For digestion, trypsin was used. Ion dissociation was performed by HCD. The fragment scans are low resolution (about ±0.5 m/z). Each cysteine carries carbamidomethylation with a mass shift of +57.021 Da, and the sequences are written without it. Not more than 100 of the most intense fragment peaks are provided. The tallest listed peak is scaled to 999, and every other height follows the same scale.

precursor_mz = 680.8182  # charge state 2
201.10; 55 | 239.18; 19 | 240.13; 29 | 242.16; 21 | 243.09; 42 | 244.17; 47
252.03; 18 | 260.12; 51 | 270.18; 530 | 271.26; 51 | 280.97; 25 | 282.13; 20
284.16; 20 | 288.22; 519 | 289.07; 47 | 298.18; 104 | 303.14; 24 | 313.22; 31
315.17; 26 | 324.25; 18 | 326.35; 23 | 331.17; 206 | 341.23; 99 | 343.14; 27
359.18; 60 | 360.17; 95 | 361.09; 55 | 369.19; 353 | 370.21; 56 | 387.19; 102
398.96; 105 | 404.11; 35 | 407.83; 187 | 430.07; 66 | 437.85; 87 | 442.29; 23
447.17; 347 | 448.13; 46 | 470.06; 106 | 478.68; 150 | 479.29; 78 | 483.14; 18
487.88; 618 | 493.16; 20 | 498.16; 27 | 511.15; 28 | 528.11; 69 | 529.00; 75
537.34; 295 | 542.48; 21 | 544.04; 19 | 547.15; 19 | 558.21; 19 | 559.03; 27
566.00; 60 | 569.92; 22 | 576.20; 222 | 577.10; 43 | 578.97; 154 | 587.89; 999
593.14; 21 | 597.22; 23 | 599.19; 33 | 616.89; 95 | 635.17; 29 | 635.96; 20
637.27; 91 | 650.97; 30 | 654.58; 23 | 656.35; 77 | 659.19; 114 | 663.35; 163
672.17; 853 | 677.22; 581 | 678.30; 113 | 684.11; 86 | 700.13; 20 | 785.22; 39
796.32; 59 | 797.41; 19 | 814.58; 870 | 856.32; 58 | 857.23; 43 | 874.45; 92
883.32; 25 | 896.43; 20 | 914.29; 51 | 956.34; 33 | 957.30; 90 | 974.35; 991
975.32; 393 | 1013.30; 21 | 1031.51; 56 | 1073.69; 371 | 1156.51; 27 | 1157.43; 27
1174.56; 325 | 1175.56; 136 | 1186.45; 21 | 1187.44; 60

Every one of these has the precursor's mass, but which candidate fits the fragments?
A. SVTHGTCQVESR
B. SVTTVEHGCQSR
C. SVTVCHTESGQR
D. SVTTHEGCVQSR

Answer: C (SVTVCHTESGQR). Looking at matched b and y ions, we get 7 for A, 9 for B, 22 for C and 7 for D.

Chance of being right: 99%
Explained peaks: a3 = 260.12, b3-H2O = 270.18, b3 = 288.22, y2 = 303.14, y3-NH3 = 343.14, a4 = 359.18, y3 = 360.17, b4-H2O = 369.19, b4-H2O M+1 = 370.21, b4 = 387.19, y7-H2O++ = 398.96, y7++ = 407.83, y4 = 447.17, y4 M+1 = 448.13, y8-H2O++ = 478.68, y8++ = 487.88, y9++ = 537.34, y5 = 576.20, y5 M+1 = 577.10, y10-H2O++ = 578.97, y10++ = 587.89, y11++ = 637.27, a6 = 656.35, y6-H2O = 659.19, p-H2O++ = 672.17, y6 = 677.22, y6 M+1 = 678.30, b6 = 684.11, b7 = 785.22, y7-H2O = 796.32, y7 = 814.58, b8-H2O = 896.43, b8 = 914.29, y8-H2O = 956.34, y8-NH3 = 957.30, y8 = 974.35, y8 M+1 = 975.32, y9 = 1073.69, y10-H2O = 1156.51, y10-NH3 = 1157.43, y10 = 1174.56, y10 M+1 = 1175.56, b11 = 1186.45